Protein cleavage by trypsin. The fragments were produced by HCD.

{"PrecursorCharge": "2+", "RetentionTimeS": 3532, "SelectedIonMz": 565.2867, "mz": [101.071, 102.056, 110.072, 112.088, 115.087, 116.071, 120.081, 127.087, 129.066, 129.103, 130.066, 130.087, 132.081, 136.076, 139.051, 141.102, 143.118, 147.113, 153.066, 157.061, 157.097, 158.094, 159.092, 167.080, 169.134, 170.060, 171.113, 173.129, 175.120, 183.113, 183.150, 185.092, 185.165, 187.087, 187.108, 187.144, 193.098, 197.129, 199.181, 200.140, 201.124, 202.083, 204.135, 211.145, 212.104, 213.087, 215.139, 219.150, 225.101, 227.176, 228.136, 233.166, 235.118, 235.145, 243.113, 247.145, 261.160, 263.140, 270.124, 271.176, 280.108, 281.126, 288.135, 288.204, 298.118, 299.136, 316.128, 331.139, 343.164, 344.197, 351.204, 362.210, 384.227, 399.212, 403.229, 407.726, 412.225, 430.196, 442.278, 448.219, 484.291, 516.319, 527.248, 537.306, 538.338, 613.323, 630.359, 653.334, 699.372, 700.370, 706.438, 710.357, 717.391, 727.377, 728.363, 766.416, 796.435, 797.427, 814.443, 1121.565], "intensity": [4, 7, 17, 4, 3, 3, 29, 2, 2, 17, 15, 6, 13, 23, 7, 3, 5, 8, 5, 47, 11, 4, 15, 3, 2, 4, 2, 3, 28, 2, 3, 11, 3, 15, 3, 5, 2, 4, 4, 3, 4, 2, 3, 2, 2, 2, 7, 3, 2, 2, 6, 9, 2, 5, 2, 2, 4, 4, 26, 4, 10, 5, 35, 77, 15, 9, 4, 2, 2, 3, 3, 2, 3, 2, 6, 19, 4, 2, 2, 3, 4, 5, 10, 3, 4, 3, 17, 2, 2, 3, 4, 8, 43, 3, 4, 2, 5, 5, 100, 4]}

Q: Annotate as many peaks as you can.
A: y1 +R 175.120, y2 +L 288.204, y3 +D 403.229, y4 +L 516.319, y5 +N 630.359, y6 +S 717.391, y7 +P 814.443, y7²⁺ 407.726, b2 +EW 316.128, y1-NH3 158.094, y2-NH3 271.176, y6-NH3 700.370, y7-H2O 796.435, y7-NH3²⁺ 399.212, b2-H2O 298.118, a1 102.056, a2 288.135, internal-PS-CO 157.097, internal-PS 185.092, internal-NL-CO 200.140, internal-SN 202.083, internal-NL 228.136, internal-PSN-H2O 281.126, internal-PSN 299.136, internal-NLD 343.164, internal-SNLD 430.196, internal-PSNLD 527.248, Imm-R-NH3 112.088, Imm-W 159.092

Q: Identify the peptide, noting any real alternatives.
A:
1. EWPSNLDLR (prob. 99%)

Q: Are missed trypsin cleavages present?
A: No.

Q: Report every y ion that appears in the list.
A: y1, y2, y3, y4, y5, y6 and y7.